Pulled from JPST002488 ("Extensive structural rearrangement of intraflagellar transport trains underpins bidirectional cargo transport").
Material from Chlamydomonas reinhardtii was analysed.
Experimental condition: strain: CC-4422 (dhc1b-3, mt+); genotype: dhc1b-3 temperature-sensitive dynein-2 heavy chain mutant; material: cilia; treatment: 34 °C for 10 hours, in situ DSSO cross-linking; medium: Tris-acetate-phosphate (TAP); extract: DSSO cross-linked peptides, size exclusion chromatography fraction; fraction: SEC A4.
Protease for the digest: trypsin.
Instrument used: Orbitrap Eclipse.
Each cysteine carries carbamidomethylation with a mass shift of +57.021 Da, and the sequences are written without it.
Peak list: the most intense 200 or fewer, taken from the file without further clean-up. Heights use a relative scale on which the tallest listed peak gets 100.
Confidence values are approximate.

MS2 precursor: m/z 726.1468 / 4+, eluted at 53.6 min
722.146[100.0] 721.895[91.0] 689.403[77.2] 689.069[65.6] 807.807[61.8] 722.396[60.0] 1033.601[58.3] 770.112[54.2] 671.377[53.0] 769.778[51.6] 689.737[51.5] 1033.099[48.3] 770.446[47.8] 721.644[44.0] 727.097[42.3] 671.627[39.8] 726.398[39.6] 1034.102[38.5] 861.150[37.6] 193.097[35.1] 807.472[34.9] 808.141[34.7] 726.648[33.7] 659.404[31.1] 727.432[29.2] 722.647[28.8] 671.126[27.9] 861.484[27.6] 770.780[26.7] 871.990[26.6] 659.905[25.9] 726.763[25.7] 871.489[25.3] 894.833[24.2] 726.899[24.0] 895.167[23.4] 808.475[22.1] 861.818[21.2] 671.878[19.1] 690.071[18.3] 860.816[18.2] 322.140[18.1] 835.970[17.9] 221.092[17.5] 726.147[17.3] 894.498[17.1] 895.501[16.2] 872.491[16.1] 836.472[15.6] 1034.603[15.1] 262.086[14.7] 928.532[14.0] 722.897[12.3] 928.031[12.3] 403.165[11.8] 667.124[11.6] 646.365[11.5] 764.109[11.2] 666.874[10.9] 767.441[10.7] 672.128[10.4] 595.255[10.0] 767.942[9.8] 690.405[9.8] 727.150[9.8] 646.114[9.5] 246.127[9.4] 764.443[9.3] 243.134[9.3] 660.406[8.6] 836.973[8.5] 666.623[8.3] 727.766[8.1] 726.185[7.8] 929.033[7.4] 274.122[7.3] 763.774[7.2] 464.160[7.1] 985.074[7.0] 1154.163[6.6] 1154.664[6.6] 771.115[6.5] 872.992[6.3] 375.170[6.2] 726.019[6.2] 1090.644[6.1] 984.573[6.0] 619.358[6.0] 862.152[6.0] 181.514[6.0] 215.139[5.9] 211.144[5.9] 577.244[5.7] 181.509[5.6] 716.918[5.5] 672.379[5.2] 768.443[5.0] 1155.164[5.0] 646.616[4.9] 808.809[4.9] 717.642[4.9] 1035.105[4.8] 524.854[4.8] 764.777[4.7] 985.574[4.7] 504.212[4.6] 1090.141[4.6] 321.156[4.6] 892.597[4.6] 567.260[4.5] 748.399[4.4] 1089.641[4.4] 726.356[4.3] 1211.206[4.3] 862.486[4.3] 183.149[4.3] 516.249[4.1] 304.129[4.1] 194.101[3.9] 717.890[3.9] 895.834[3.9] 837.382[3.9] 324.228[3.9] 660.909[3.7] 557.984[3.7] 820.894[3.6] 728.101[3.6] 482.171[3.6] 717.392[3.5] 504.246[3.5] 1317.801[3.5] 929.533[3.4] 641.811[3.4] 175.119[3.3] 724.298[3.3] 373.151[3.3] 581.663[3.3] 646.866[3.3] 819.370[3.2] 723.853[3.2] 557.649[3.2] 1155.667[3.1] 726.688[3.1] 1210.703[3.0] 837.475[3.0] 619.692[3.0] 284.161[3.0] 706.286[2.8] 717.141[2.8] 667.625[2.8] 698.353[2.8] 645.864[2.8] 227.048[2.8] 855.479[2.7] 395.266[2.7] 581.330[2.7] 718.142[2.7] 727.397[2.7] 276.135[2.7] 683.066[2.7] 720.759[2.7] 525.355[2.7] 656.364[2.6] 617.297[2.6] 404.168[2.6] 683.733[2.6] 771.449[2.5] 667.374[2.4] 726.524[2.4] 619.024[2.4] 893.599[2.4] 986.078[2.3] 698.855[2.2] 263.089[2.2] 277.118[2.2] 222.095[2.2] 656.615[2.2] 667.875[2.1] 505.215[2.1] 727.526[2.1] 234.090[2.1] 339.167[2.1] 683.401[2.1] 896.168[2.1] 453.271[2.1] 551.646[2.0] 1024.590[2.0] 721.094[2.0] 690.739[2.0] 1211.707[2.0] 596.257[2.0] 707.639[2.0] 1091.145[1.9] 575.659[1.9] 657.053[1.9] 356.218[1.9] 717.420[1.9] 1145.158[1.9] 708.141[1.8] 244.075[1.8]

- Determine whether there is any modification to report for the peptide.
  No reportable modification.

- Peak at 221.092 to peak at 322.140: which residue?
  The gap is 101.048, which matches threonine (T), residue mass 101.048.

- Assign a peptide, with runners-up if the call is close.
  GYTCLELPLIAHTDGPDRPLLPALLR
Assignment confidence: 99%

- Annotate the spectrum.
  175.119: y1 | 183.149: internal LP-28 | 193.097: a2 | 194.101: a2 13C | 211.144: internal LP | 215.139: internal LE-28 | 221.092: b2 | 222.095: b2 13C | 234.090: internal TC-28 | 243.134: internal LE | 244.075: internal TC-18 | 246.127: internal CL-28 | 262.086: internal TC | 263.089: internal TC 13C | 274.122: internal CL | 304.129: b3-18 | 322.140: b3 | 324.228: internal LPL | 356.218: internal LEL | 375.170: internal TCL | 395.266: internal PLIA | 403.165: internal CLE | 404.168: internal CLE 13C | 453.271: internal LELP | 464.160: b4-18 | 482.171: b4 | 504.212: internal TCLE | 505.215: internal TCLE 13C | 516.249: internal CLEL | 524.854: y9(2+) | 525.355: y9(2+) 13C | 557.649: y15(3+) | 557.984: y15(3+) 13C | 567.260: a5 | 577.244: b5-18 | 581.330: y16(3+) | 581.663: y16(3+) 13C | 595.255: b5 | 596.257: b5 13C | 619.024: y17(3+) | 645.864: y23(4+) | 659.404: y12(2+) | 659.905: y12(2+) 13C | 660.406: y12(2+) 13C2 | 660.909: y12(2+) 13C3 | 671.126: y24(4+) | 671.377: y24(4+) 13C | 671.627: y24(4+) 13C2 | 671.878: y24(4+) 13C3 | 689.069: y19(3+) | 689.403: y19(3+) 13C | 689.737: y19(3+) 13C2 | 690.071: y19(3+) 13C3 | 706.286: b6-18 | 716.918: y13(2+) | 717.420: y13(2+) 13C | 721.644: parent-18(4+) | 721.895: parent-17(4+) | 722.146: parent-17(4+) 13C | 722.396: parent-17(4+) 13C2 | 722.647: parent-17(4+) 13C3 | 724.298: b6 | 726.147: parent(4+) | 726.398: parent(4+) 13C | 726.648: parent(4+) 13C2 | 726.899: parent(4+) 13C3 | 767.441: y14(2+) | 767.942: y14(2+) 13C | 768.443: y14(2+) 13C2 | 769.778: y21(3+) | 770.112: y21(3+) 13C | 770.446: y21(3+) 13C2 | 770.780: y21(3+) 13C3 | 807.472: y22(3+) | 807.807: y22(3+) 13C | 808.141: y22(3+) 13C2 | 808.475: y22(3+) 13C3 | 819.370: b7-18 | 835.970: y15(2+) | 836.472: y15(2+) 13C | 836.973: y15(2+) 13C2 | 837.382: b7 | 837.475: y15(2+) 13C3 | 860.816: y23(3+) | 861.150: y23(3+) 13C | 861.484: y23(3+) 13C2 | 861.818: y23(3+) 13C3 | 871.489: y16(2+) | 871.990: y16(2+) 13C | 872.491: y16(2+) 13C2 | 872.992: y16(2+) 13C3 | 892.597: y8 | 893.599: y8 13C | 894.498: y24(3+) | 894.833: y24(3+) 13C | 895.167: y24(3+) 13C2 | 895.501: y24(3+) 13C3 | 928.031: y17(2+) | 928.532: y17(2+) 13C | 929.033: y17(2+) 13C2 | 929.533: y17(2+) 13C3 | 984.573: y18(2+) | 985.074: y18(2+) 13C | 985.574: y18(2+) 13C2 | 986.078: y18(2+) 13C3 | 1024.590: y19-17(2+) | 1033.099: y19(2+) | 1033.601: y19(2+) 13C | 1034.102: y19(2+) 13C2 | 1034.603: y19(2+) 13C3 | 1089.641: y20(2+) | 1090.141: y20(2+) 13C | 1090.644: y20(2+) 13C2 | 1091.145: y20(2+) 13C3 | 1145.158: y21-18(2+) | 1154.163: y21(2+) | 1154.664: y21(2+) 13C | 1155.164: y21(2+) 13C2 | 1155.667: y21(2+) 13C3 | 1210.703: y22(2+) | 1211.206: y22(2+) 13C | 1211.707: y22(2+) 13C2 | 1317.801: y12